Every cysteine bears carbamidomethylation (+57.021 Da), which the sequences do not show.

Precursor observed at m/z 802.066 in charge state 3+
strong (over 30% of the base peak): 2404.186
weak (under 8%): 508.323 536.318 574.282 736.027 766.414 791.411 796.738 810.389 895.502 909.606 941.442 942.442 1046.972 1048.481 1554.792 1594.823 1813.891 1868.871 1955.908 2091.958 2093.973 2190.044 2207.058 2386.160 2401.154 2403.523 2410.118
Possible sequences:
#1 VVIHSPYVYEIYMTLPSENK with a sodium ion in place of a proton (+21.982 Da) (unlocalised)	40%
Observed mass: 2403.176 Da
Fragment matches: 810.389 -> y7, 941.442 -> y8, 1868.871 -> y15, 1955.908 -> y16, 1046.972 -> y17++, 536.318 -> b5, 895.502 -> b8, 1594.823 -> b13, 508.323 -> a5, 2404.186 -> prec, 942.442 -> y8 isotope

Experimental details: The origin of the sample is Mus musculus. Conditions of this sample: material: kidney. enzyme=trypsin. Data acquired on timsTOF Pro. Note that fragments of known charge are reported as if singly charged.